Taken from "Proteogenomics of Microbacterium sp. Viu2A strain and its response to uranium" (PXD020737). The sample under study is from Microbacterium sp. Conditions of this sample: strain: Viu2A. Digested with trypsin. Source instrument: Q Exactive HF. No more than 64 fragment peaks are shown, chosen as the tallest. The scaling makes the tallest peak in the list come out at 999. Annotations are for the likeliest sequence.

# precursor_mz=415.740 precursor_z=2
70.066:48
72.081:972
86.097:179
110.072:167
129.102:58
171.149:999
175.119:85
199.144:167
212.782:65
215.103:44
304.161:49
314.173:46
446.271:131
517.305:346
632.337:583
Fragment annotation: [(72.081, "V immonium"), (86.097, "L/I immonium"), (171.149, "a2"), (175.119, "y1"), (199.144, "b2"), (215.103, "int VD"), (314.173, "b3"), (446.271, "y4"), (517.305, "y5"), (632.337, "y6")]
Sequence: VVDAGTLR (confidence 99%)
Modifications: none
Monoisotopic mass: 829.4658 Da
Matched intensity: 90%
Neutral mass: 829.465 Da